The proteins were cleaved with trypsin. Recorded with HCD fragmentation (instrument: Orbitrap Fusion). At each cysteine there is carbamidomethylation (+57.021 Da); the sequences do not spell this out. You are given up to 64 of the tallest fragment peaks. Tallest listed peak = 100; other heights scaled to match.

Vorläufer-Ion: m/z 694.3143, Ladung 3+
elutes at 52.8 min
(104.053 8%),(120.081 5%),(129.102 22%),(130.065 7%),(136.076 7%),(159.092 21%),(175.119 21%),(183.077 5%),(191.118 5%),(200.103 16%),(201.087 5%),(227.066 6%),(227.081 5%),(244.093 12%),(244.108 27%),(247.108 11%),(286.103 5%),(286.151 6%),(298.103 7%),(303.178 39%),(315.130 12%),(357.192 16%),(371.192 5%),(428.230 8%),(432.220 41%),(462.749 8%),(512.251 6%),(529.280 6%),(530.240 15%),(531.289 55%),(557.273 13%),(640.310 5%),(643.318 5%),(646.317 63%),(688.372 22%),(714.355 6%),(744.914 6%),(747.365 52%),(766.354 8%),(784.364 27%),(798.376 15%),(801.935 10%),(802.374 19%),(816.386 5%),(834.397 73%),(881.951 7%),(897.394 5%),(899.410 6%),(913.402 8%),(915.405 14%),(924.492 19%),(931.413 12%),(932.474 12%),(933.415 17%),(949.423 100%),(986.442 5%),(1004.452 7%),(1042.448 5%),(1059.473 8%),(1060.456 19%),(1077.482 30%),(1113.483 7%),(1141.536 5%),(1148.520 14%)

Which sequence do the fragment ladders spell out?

In neutral form, the 3+ precursor at m/z 694.3143 has a mass of 2079.921 Da.

We read the y series from the C-terminus, starting from water plus a proton (19.018):
y1 175.119: +156.101 = R
y2 303.178: +128.059 = Q
y3 432.220: +129.042 = E
y4 531.289: +99.069 = V
y5 646.317: +115.028 = D
y6 747.365: +101.048 = T
y7 834.397: +87.032 = S
y8 949.423: +115.026 = D
y9 1077.482: +128.059 = Q
y10 1148.520: +71.038 = A
Taking the last y ion from MH+ leaves 932.41 = residues not identified by this step

b series, read from the N-terminus, starting from a proton (1.007):
b2 244.108: +243.101 = a gap that may be D + Q, or E + N, or G + W (this step gives no order)
b3 357.192: +113.084 = L/I
b4 428.230: +71.038 = A
b5 557.273: +129.043 = E
b? 802.374: +245.101 = a gap that may be M + N (this step gives no order)
b? 933.415: +131.041 = M
b? 1004.452: +71.037 = A

Partial sequence: (243.101 Da)LAE(245.101 Da)MAQDSTDVEQR. L = Leu or Ile.

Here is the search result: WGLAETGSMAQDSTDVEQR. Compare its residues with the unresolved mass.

243.101: WG, 243.101 by calculation
245.101: TGS, 245.101 by calculation
Calculated mass 2079.917 Da; observed 2079.921 Da.

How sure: very high
Matched peaks:
949.423 → y8
834.397 → y7
646.317 → y5
531.289 → y4
747.365 → y6
432.220 → y3
303.178 → y2
1077.482 → y9
244.108 → b2
784.364 → b8-H2O
175.119 → y1
159.092 → Imm-W
802.374 → b8
1060.456 → y9-NH3
933.415 → b9
200.103 → int(AQ)
357.192 → b3
530.240 → y9-H2O++
915.405 → b9-H2O
1148.520 → y10
557.273 → b5
244.093 → int(QD)
931.413 → y8-H2O
315.130 → int(AQD)
104.053 → Imm-M
1059.473 → y9-H2O
428.230 → b4
1004.452 → b10
286.151 → y2-NH3
529.280 → a5
986.442 → b10-H2O
640.310 → b6-H2O
816.386 → y7-H2O
183.077 → int(AE-H2O)
371.192 → int(GLAE)
201.087 → int(AE)